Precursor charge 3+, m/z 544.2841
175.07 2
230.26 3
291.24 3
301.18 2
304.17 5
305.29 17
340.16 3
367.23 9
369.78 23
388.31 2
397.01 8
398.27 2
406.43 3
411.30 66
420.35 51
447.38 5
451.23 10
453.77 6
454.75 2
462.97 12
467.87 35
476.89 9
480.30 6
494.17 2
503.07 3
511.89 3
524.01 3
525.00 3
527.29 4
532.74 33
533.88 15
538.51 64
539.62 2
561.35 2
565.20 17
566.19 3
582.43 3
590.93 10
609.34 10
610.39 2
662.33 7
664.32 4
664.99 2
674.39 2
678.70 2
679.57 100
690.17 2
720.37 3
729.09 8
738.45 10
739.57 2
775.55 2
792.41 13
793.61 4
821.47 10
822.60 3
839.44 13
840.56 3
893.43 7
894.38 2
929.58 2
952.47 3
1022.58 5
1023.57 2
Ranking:
1. [+229.1629]-HLEETINNFER | very strong, 99%
Theoretical neutral mass: 1629.8314 Da | Matched intensity: 67% | Backbone bonds with an ion: 10 of 10 | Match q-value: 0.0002 | Protein match: CBY1-interacting BAR domain-containing protein 1 (CIBAR1, A1XBS5) | Position in protein: 164-174 | Precursor neutral mass: 1629.830 Da
Labelled peaks:
b5-H2O++: 411.30
p-H2O+++: 538.51
b5++: 420.35
b6-H2O++: 467.87
b4++: 369.78
y4+: 565.20
b3++: 305.29
b5+: 839.44
y6+: 792.41
b5-H2O+: 821.47
b8++: 590.93
b3+: 609.34
y3+: 451.23
b4+: 738.45
b1+: 367.23
b6++: 476.89
y6++: 397.01
b10++: 729.09
y5-NH3+: 662.33
y7+: 893.43
b2+: 480.30
y7++: 447.38
y8+: 1022.58
y2+: 304.17
b9++: 664.32
y4+ iso1: 566.19
b6+: 952.47
b5+ iso1: 840.56
y5++: 340.16
y8++: 511.89
b5-H2O+ iso1: 822.60
b3+ iso1: 610.39
y7+ iso1: 894.38
y1+: 175.07
b4+ iso1: 739.57
y8+ iso1: 1023.57

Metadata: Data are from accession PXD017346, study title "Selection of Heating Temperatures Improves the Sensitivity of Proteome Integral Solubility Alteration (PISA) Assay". In terms of species, the sample is from Homo sapiens. Sample conditions: material: cell line lysate. Protease: trypsin. Data were collected with CID fragmentation on Orbitrap Fusion. MS2 resolution: low (0.5 m/z tolerance).